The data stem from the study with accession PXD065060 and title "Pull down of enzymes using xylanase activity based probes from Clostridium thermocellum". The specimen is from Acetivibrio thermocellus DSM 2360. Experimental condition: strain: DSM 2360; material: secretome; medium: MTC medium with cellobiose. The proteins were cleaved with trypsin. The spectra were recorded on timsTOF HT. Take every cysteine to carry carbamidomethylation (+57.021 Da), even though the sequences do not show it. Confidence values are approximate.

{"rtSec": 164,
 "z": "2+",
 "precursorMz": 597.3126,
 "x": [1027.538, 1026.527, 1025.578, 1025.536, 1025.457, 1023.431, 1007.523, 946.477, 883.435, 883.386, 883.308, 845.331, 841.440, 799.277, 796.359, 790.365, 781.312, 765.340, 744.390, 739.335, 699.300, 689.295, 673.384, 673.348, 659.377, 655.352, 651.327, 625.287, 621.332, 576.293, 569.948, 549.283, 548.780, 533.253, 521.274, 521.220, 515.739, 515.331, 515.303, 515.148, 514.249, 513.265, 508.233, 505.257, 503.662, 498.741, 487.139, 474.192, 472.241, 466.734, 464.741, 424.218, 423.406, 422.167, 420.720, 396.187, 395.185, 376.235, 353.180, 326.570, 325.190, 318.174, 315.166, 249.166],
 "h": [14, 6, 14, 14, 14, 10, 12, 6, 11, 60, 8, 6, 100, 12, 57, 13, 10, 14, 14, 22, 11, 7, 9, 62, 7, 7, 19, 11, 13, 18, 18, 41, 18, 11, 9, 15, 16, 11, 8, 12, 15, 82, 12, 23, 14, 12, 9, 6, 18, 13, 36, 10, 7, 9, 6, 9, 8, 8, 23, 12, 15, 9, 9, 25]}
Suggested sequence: PAPSPAPAQETK
Confidence in the match: firm
Chemical formula: C52H84N14O18
Monoisotopic mass: 1192.6088 Da
Share of listed intensity explained: 38%
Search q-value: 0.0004
Residues the ladder does not order: Q9-E10, T11-K12
Ions assigned: y4 = 505.257, y5 = 576.293, y6 = 673.348, y7 = 744.390, y8 = 841.440, y9^2+ = 464.741, y10 = 1025.536, y10^2+ = 513.265, y11^2+ = 548.780, b4 = 353.180, b6 = 521.274, b10 = 946.477, y6-18 = 655.352, y10-18 = 1007.523